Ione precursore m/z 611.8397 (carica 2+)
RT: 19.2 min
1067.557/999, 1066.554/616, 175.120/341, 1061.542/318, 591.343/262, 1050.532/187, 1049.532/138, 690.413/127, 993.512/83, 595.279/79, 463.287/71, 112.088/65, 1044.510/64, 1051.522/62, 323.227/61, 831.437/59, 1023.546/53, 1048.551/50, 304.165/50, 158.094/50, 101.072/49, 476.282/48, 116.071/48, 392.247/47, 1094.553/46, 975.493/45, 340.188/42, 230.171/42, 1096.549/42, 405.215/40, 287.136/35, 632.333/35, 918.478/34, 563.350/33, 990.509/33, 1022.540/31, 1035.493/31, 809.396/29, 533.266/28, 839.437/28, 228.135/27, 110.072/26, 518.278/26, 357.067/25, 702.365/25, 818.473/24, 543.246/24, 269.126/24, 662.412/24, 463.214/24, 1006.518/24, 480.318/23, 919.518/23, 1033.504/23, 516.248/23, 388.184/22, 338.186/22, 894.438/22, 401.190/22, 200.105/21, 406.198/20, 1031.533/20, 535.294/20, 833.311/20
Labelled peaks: [(175.120, "y(1)"), (304.165, "y(2)"), (405.215, "y(3)"), (533.266, "y(4)"), (632.333, "y(5)"), (831.437, "y(7)"), (392.247, "b(1)"), (463.287, "b(2)"), (591.343, "b(3)"), (690.413, "b(4)"), (818.473, "b(5)"), (919.518, "b(6)"), (1048.551, "b(7)"), (158.094, "y(1)-17"), (287.136, "y(2)-17"), (388.184, "y(3)-17"), (516.248, "y(4)-17"), (1031.533, "b(7)-17"), (563.350, "a(3)"), (101.072, "imm(Q)"), (112.088, "imm(R-17)")]
Proposed sequence: (tmtpro)-SAQVQTER
Estimated probability: 99%
Calculated mass: 1221.6638 Da
Precursor error: +0.9 ppm
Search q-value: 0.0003
Organism: Mus musculus
Precursor neutral mass: 1221.665 Da
Order taken from the database: none

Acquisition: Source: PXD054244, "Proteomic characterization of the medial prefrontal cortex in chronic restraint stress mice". The biological source of the sample is Mus musculus. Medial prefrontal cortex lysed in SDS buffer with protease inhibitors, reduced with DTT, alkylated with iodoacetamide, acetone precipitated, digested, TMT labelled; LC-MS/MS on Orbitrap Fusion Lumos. Sample details: material: medial prefrontal cortex. Enzyme used for proteolysis: trypsin. Instrument = Orbitrap Fusion Lumos.